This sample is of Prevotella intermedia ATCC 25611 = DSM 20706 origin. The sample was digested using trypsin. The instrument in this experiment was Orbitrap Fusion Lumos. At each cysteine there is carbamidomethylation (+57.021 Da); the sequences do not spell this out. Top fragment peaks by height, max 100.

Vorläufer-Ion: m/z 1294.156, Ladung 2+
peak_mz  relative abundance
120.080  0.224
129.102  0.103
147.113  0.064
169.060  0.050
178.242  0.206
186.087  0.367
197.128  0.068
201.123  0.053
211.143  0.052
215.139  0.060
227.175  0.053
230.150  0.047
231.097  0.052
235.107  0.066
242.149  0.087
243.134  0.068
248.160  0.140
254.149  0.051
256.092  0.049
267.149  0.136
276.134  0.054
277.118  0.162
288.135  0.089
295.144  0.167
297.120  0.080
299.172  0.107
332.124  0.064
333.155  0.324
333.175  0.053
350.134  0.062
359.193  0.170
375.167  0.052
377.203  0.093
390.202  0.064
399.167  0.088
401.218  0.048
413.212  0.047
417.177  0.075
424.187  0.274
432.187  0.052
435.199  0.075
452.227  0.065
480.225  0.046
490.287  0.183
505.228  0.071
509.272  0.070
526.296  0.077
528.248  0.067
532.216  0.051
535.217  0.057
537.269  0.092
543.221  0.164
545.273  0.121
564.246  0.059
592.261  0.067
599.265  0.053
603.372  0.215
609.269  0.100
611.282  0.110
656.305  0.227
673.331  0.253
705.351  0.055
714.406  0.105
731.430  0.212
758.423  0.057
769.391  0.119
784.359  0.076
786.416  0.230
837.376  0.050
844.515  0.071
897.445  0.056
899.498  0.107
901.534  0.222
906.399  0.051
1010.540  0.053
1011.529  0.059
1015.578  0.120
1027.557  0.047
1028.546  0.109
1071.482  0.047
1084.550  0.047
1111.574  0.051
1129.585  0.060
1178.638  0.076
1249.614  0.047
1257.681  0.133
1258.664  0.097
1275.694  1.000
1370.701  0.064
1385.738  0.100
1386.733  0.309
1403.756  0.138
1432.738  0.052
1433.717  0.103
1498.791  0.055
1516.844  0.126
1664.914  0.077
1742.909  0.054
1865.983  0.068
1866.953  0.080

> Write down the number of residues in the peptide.
Length: 22 residues.

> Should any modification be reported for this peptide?
None.

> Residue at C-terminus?
K, lysine.

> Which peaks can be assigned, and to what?
147.113 is y1, 248.160 is y2, 377.203 is y3, 490.287 is y4, 603.372 is y5, 731.430 is y6, 844.515 is y7, 901.534 is y8, 1015.578 is y9, 1178.638 is y10, 1275.694 is y11, 1403.756 is y12, 1516.844 is y13, 1865.983 is y16, 186.087 is b2, 333.155 is b3, 480.225 is b4, 609.269 is b5, 837.376 is b7, 1071.482 is b9, 129.102 is y1-H2O, 230.150 is y2-H2O, 359.193 is y3-H2O, 714.406 is y6-NH3, 1257.681 is y11-H2O, 1258.664 is y11-NH3, 1385.738 is y12-H2O, 1386.733 is y12-NH3, 169.060 is b2-NH3, 906.399 is b8-H2O, 452.227 is a4, 215.139 is int EL-CO, 227.175 is int IL, 231.097 is int ET, 235.107 is int SF, 242.149 is int IQ, 243.134 is int EL, 267.149 is int FF-CO, 276.134 is int QF, 277.118 is int FE, 295.144 is int FF, 299.172 is int GLQ, 332.124 is int DSF-H2O, 350.134 is int DSF, 375.167 is int PYN, 390.202 is int FEL, 413.212 is int NGLQ, 424.187 is int FFE, 432.187 is int PYNG, 505.228 is int FELD, 537.269 is int FFEL, 545.273 is int PYNGL, 673.331 is int PYNGLQ, 120.080 is imm F

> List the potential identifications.
GQFFELDSFIQPYNGLQILETK
Reliability: 99%

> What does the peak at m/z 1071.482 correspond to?
The ion at m/z 1071.482 is b9, corresponding to the first 9 residues (GQFFELDSF), charge 1+.